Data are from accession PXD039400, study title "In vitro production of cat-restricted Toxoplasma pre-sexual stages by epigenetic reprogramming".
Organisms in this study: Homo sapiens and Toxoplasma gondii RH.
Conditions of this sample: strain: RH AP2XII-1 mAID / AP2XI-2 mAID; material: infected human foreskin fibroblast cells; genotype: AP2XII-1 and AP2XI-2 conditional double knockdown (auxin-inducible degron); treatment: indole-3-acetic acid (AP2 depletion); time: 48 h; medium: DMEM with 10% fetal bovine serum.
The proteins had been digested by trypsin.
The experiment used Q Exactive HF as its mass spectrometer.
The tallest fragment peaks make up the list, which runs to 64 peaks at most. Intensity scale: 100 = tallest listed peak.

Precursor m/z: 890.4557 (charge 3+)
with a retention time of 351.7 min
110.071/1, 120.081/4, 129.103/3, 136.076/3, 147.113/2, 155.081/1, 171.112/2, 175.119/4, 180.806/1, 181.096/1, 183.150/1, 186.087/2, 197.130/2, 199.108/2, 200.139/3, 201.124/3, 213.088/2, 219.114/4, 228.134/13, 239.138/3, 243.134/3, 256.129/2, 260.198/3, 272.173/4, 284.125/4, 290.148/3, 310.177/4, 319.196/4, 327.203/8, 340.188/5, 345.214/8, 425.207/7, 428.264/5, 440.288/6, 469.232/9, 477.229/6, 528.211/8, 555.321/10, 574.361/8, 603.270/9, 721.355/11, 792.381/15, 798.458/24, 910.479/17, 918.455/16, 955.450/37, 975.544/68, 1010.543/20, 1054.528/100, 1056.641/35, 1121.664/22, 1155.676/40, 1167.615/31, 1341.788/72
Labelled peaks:
175.119 → y1+
477.229 → y4+
721.355 → y6+
792.381 → y7+
955.450 → y8+
1054.528 → y9+
1167.615 → y10+
975.544 → b9+
284.125 → b3-NH3+
155.081 → internal GP
201.124 → internal SI
243.134 → internal EI
340.188 → internal PEI
136.076 → imm(Y)
Potential peptides:
#1 KGDVVSIYLPM[+15.9949]GPEIVYAMLAC[+57.0215]AR	90%
Elemental formula: C119H193N29O34S3; Calculated mass: 2668.3427 Da; Precursor mass error: +1.0 ppm; Explained intensity: 43%; Cleavages seen: 8 of 23; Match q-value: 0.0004; Measured neutral mass: 2668.345 Da; Order not fixed by the main ion series: K1-L9, P10-E14, M19-L20, A21-A23
Another precursor seems to contribute: VQVLADVGQLALAALTAK, 2+, precursor 891.03. Ions: y1+ 147.113, b2+ 228.134, b3+ 327.203, b4+ 440.288, y6+ 574.361, y11+ 1056.641, y14+ 1341.788